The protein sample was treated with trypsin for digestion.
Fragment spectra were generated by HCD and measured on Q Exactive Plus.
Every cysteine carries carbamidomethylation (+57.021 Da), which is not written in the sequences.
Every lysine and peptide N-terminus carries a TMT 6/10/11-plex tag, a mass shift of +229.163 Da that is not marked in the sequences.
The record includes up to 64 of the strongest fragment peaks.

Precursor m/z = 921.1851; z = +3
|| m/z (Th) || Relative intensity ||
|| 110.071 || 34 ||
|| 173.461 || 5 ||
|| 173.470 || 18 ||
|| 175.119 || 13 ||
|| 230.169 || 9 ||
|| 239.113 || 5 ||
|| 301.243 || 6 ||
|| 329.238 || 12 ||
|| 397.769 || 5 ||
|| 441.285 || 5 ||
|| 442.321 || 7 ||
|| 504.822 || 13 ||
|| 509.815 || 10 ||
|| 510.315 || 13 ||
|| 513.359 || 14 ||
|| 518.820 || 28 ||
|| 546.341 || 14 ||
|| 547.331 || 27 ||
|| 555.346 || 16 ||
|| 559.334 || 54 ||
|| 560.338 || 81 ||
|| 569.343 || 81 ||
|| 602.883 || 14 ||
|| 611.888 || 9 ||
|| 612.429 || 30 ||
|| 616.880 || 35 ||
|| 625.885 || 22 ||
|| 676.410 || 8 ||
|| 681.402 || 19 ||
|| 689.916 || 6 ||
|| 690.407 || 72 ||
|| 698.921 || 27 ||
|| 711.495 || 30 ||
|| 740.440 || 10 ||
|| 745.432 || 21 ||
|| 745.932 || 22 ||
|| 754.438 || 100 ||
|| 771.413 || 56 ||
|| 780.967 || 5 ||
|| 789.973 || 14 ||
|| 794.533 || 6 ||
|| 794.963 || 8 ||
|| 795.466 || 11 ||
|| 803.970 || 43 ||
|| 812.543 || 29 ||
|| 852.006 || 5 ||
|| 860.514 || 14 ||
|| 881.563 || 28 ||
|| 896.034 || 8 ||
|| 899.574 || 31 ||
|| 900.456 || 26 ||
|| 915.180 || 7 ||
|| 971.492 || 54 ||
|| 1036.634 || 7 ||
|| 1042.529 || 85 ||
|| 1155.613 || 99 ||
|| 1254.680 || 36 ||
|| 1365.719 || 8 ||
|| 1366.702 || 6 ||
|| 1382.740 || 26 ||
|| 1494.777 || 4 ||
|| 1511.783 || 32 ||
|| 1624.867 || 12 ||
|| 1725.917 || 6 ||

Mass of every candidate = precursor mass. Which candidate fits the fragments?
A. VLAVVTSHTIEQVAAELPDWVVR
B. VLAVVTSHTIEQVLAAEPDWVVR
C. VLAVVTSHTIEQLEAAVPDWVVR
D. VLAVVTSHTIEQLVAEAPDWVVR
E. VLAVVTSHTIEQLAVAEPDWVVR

Choice B, VLAVVTSHTIEQVLAAEPDWVVR.

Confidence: very strong, 99%
Peak annotations:
immonium H 110.07
y1 175.12
intact tag 230.17
int(HT) 239.11
a1 301.24
b1 329.24
b2 442.32
b8-H2O²⁺ 509.82
b8-H2O²⁺ 13C 510.32
b3 513.36
b8²⁺ 518.82
y4 559.33
b9-H2O²⁺ 560.34
b9²⁺ 569.34
b4 612.43
b10-H2O²⁺ 616.88
b10²⁺ 625.89
b11-H2O²⁺ 681.40
b11²⁺ 690.41
b5 711.50
b12-H2O²⁺ 745.43
b12-H2O²⁺ 13C 745.93
b12²⁺ 754.44
y6 771.41
b6-H2O 794.53
b13-H2O²⁺ 794.96
b13-H2O²⁺ 13C 795.47
b13²⁺ 803.97
b6 812.54
b14-NH3²⁺ 852.01
b14²⁺ 860.51
b7-H2O 881.56
b15²⁺ 896.03
b7 899.57
y7 900.46
precursor-H2O³⁺ 915.18
y8 971.49
b8 1036.63
y9 1042.53
y10 1155.61
y11 1254.68
y12-NH3 1365.72
y12 1382.74
y13 1511.78
y14 1624.87
y15 1725.92